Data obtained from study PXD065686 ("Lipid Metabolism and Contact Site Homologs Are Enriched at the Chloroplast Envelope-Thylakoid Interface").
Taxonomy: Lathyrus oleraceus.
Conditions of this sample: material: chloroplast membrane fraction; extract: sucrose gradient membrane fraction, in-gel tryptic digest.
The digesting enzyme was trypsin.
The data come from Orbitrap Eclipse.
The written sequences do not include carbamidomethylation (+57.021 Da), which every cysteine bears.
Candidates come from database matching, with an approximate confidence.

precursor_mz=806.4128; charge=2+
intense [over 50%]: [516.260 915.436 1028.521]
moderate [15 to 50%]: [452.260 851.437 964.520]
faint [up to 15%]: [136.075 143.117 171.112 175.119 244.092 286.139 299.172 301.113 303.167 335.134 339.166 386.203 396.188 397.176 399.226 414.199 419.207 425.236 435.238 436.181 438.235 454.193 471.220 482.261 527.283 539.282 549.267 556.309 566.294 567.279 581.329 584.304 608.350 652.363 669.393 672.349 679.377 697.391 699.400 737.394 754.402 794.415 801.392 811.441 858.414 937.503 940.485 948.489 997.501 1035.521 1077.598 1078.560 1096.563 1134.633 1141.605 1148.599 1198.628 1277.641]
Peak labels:
m/z 143.117: a2+
m/z 171.112: b2+
m/z 175.119: y1+
m/z 244.092: int(DQ)
m/z 286.139: b3+
m/z 299.172: int(QGI)
m/z 301.113: int(DQG)
m/z 386.203: a4+
m/z 396.188: b4-H2O+
m/z 397.176: b4-NH3+
m/z 414.199: b4+
m/z 419.207: y3+
m/z 452.260: y4-CH4SO+
m/z 454.193: b5-NH3+
m/z 471.220: b5+
m/z 516.260: y4+
m/z 556.309: a6+
m/z 566.294: b6-H2O+
m/z 567.279: b6-NH3+
m/z 584.304: b6+
m/z 608.350: y6-CH4SO+
m/z 669.393: a7+
m/z 672.349: y6+
m/z 679.377: b7-H2O+
m/z 697.391: b7+
m/z 737.394: y7-CH4SO+
m/z 754.402: b8+
m/z 794.415: y8-CH4SO+
m/z 801.392: y7+
m/z 851.437: y9-CH4SO+
m/z 858.414: y8+
m/z 915.436: y9+
m/z 964.520: y10-CH4SO+
m/z 997.501: b11+
m/z 1028.521: y10+
m/z 1077.598: y11-CH4SO+
m/z 1078.560: b12-H2O+
m/z 1096.563: b12+
m/z 1134.633: y12-CH4SO+
m/z 1141.605: y11+
m/z 1198.628: y12+
Putative peptide: GLDQGILGGEGVPPM(ox)R (99%)
Elemental formula: C68H114N20O23S | Monoisotopic mass: 1610.8086 Da | Precursor error: +1.5 ppm | Bonds covered: 13 of 15 | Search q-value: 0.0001 | Protein match: peptidylprolyl isomerase (KIW84_071420, A0A9D4ZT47) | Residues: 147-162 | Organism: Pisum sativum | Measured neutral mass: 1610.811 Da | Stretches of unproven order: G1-L2, P14-M15